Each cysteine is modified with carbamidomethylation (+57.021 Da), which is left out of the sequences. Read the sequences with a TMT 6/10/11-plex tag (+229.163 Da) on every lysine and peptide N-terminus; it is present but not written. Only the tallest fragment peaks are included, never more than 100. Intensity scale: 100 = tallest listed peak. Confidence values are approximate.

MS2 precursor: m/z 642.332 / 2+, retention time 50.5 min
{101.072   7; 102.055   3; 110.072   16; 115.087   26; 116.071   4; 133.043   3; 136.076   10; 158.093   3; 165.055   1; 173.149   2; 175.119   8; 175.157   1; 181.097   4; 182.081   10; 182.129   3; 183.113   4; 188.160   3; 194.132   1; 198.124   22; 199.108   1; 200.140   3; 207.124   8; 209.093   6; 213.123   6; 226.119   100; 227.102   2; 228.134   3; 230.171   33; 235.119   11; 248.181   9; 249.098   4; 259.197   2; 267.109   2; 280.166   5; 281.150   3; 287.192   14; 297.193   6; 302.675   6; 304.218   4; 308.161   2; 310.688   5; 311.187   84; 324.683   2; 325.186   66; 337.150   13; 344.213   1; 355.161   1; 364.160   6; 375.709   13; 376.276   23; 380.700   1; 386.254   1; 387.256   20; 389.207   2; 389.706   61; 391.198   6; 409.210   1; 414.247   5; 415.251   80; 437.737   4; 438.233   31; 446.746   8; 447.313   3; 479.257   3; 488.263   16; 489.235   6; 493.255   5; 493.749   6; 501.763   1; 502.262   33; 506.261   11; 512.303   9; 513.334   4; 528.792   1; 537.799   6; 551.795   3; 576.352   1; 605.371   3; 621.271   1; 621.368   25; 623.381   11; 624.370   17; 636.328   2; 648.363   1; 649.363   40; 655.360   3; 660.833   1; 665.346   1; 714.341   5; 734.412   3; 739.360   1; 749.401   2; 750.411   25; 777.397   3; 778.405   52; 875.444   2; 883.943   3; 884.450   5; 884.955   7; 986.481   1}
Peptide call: GQPHEPQVY - 99%
Modified residues: only the fixed ones; Molecular formula: C55[13C]4H87N14[15N]O17; Monoisotopic mass: 1282.6509 Da; Share of listed intensity explained: 68%; Backbone bonds with an ion: 8 of 8
Ion assignments: 226.119 = int. QP, 415.251 = b2, 325.186 = b4²⁺, 389.706 = b5²⁺, 778.405 = b5, 649.363 = b4, 502.262 = b7²⁺, 230.171 = tag ion, 438.233 = b6²⁺, 621.368 = a4, 750.411 = a5, 198.124 = int. QP-CO, 387.256 = a2, 110.072 = immonium H, 287.192 = b1, 337.150 = int. EPQ-H2O, 506.261 = y4, 235.119 = int. PH, 182.081 = y1, 136.076 = immonium Y, 512.303 = b3, 207.124 = int. PH-CO, 101.072 = immonium Q, 489.235 = y4-NH3, 391.198 = y3-H2O, 364.160 = int. PHE, 493.749 = b7-NH3²⁺, 209.093 = int. EP-H2O, 493.255 = b7-H2O²⁺, 249.098 = int. HE-H2O, 200.140 = int. QV-CO, 551.795 = b8²⁺, 102.055 = immonium E, 281.150 = y2, 228.134 = int. QV, 259.197 = a1, 227.102 = int. EP, 267.109 = int. HE, 409.210 = y3, 199.108 = int. EP-CO, 380.700 = b5-H2O²⁺, 355.161 = int. EPQ

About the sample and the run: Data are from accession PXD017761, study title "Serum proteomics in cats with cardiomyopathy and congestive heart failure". Biological source: Felis catus. Recorded for this sample: material: serum. Peptides were produced with trypsin as the protease. Mass spectrometer used: Q Exactive.